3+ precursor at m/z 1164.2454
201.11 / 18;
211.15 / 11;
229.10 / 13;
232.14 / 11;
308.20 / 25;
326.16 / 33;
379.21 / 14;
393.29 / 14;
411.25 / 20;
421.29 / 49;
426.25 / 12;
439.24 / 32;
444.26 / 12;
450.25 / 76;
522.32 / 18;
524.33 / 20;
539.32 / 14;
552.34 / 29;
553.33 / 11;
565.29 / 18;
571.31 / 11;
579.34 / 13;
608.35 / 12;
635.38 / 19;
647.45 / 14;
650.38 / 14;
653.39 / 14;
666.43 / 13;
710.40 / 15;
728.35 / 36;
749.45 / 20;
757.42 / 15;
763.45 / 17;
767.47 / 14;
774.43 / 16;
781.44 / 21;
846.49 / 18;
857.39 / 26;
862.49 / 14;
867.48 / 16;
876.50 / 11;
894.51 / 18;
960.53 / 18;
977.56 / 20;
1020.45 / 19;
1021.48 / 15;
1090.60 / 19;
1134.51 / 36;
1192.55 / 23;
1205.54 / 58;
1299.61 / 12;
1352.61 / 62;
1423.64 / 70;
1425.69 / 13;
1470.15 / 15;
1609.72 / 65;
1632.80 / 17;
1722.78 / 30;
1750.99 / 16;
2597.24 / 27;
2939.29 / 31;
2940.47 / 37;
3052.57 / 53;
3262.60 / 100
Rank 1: MPPLLTGALTISTQSEKLWAFANYEYDAFGR
ID confidence: almost certain
Modified residues: none | Molecular formula: C161H240N38O47S | Calculated mass: 3489.7279 Da | Precursor mass error: -3.9 ppm | Explained intensity: 80% | Bond coverage: 22 of 30 | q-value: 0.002 | From protein: Ependymin-2-like (LOC115590600, A0A671U347) | Residues: 24-54 | Protein's organism: Sparus aurata | Measured neutral mass: 3489.714 Da | Order not shown by the fragments: M1-P2, T10-I11, S12-K17, G30-R31
Labelled peaks: 201.11: a2, 211.15: b2-H2O, 229.10: b2, 232.14: y2, 308.20: b3-H2O, 326.16: b3, 379.21: y3, 411.25: a4, 421.29: b4-H2O, 439.24: b4, 450.25: y4, 524.33: a5, 552.34: b5, 553.33: b5 13C, 565.29: y5, 635.38: b6-H2O, 653.39: b6, 710.40: b7, 728.35: y6, 763.45: b8-H2O, 781.44: b8, 857.39: y7, 894.51: b9, 977.56: b10-H2O, 1020.45: y8, 1021.48: y8 13C, 1090.60: b11-H2O, 1134.51: y9, 1192.55: y20++, 1205.54: y10, 1299.61: y22++, 1352.61: y11, 1423.64: y12, 1470.15: y26++, 1609.72: y13, 1722.78: y14, 1750.99: b17-H2O, 2597.24: y22, 2939.29: y26, 2940.47: y26 13C, 3052.57: y27, 3262.60: y29

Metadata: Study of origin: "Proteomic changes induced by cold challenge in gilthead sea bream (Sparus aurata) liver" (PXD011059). In terms of species, the sample is from Sparus aurata. Conditions of this sample: material: liver (pool of three fish); time: t0 (start, 18 °C); medium: experimental feed formulation; setting: recirculating aquaculture system tanks; extract: urea/thiourea/CHAPS protein extract, filter-aided tryptic digest. For digestion, trypsin was used. The experiment used Q-Tof Ultima as its mass spectrometer. Fragments were measured at unit resolution, so match them within 0.5 m/z.